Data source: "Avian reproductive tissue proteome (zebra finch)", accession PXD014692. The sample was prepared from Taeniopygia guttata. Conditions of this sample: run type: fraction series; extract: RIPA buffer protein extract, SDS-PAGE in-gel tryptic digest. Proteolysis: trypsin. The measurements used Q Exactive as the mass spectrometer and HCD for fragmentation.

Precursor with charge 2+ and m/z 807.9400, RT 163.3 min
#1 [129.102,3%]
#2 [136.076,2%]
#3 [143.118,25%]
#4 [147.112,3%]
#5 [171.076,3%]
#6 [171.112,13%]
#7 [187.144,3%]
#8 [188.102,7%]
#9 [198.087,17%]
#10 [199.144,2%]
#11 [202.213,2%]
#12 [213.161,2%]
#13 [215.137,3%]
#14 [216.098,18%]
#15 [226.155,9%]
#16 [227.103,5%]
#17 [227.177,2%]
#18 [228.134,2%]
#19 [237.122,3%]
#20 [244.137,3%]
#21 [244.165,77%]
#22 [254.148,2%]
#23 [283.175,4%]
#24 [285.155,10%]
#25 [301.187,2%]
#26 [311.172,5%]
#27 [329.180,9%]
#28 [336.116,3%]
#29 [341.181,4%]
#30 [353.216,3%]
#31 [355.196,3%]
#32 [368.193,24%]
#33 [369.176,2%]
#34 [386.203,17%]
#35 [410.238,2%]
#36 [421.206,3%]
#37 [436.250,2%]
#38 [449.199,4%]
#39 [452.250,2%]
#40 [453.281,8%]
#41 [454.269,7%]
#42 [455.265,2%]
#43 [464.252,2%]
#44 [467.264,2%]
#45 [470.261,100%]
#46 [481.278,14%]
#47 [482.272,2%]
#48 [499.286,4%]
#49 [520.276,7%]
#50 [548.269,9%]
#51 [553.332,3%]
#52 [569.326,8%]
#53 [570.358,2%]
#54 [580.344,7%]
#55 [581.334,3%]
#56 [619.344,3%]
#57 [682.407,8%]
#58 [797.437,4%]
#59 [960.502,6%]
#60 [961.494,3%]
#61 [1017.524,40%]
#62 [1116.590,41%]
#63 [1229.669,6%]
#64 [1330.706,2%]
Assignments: 129.102 = y1-H2O+, 136.076 = Y immonium, 143.118 = a2+, 147.112 = y1+, 171.112 = b2+, 187.144 = int(TL-CO), 188.102 = int(NT-CO), 198.087 = int(NT-H2O), 213.161 = int(LV), 215.137 = int(TL), 216.098 = int(NT), 226.155 = y2-H2O+, 227.103 = int(PE), 228.134 = int(IN), 244.165 = y2+, 285.155 = b3+, 311.172 = int(INT-H2O), 329.180 = int(INT), 336.116 = int(GYD), 355.196 = y3-H2O+, 368.193 = b4-H2O+, 369.176 = b4-NH3+, 386.203 = b4+, 449.199 = int(GYDL), 452.250 = y4-H2O+, 470.261 = y4+, 481.278 = b5-H2O+, 499.286 = b5+, 569.326 = y5+, 580.344 = b6-H2O+, 581.334 = b6-NH3+, 682.407 = y6+, 797.437 = y7+, 960.502 = y8+, 1017.524 = y9+, 1116.590 = y10+, 1229.669 = y11+, 1330.706 = y12+
Putative IDs:
1) GINTLVGYDLVPEPK (0.99)
PTMs: none
Formula: C74H119N17O23
Calculated monoisotopic mass: 1613.8665 Da
Mass error: -0.6 ppm